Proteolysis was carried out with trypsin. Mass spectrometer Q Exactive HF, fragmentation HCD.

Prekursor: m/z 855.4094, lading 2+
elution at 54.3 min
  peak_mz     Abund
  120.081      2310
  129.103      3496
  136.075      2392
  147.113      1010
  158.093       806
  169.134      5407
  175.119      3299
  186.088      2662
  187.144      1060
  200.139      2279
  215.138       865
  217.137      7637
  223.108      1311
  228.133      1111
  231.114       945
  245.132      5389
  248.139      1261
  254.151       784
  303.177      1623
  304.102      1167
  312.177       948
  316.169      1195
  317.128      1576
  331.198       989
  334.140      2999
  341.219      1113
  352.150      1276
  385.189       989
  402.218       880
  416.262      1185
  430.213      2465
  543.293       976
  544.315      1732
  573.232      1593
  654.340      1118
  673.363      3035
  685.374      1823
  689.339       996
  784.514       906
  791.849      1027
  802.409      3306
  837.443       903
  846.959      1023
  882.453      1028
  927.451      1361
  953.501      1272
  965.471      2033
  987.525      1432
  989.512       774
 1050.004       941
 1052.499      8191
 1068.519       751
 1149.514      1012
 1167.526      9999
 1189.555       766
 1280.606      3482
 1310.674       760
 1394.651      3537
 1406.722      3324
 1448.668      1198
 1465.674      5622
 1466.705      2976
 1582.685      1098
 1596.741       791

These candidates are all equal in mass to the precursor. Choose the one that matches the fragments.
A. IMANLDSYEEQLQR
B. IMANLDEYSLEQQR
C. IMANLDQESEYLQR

Answer: A
The number of matched b and y ions is 17 for A, 13 for B and 13 for C.

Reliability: 99%
Peak annotations: 1167.526 y9, 1052.499 y8, 217.137 a2, 1465.674 y12, 245.132 b2, 1394.651 y11, 1280.606 y10, 802.409 y6, 175.119 y1, 673.363 y5, 186.088 int AN, 430.213 b4, 136.075 Imm-Y, 200.139 int NL-CO, 965.471 y7, 544.315 y4, 303.177 y2, 317.128 int MAN, 1448.668 y12-NH3, 316.169 b3, 416.262 y3, 228.133 int NL, 1149.514 y9-H2O, 543.293 b5, 402.218 a4, 158.093 y1-NH3, 1596.741 y13